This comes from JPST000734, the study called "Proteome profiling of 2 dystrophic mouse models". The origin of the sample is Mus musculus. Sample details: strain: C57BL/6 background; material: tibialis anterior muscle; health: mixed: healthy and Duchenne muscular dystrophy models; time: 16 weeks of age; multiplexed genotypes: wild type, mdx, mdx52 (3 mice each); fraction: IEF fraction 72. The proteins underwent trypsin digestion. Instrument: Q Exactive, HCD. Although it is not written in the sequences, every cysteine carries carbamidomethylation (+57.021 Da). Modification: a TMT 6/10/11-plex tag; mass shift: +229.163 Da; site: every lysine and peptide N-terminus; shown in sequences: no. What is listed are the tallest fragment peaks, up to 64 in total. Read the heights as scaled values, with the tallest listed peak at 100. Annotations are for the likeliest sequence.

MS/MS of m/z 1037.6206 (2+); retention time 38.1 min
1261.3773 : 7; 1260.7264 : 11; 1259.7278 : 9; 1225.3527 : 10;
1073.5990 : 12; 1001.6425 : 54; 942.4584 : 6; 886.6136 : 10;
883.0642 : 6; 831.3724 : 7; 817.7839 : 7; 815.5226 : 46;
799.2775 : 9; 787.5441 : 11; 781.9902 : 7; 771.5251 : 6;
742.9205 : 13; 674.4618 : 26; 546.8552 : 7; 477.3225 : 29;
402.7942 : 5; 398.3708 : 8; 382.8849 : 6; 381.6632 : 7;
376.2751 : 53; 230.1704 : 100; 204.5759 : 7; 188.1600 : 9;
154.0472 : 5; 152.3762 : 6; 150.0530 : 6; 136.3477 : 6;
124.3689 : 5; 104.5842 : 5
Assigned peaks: cleaved tag 230.1704, y1 376.2751, y2 477.3225, b2 674.4618, b9++ 742.9205, b3 787.5441, y5 815.5226, b4 886.6136, b5 1001.6425, y7 1073.5990, b7 1259.7278, b7 isotope 1260.7264
ID: SKLVDEEPQLTK
Certainty: 99%
Modified residues: only the fixed ones
Precursor mass error: -1.1 ppm
Matched intensity: 71%
Cleavages seen: 8 of 11
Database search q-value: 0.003
Protein match: ATP-binding cassette sub-family F member 2 (Abcf2, Q99LE6)
Residues: 612-623
Species: Mus musculus
Residues the ladder does not order: S1-K2, P8-Q9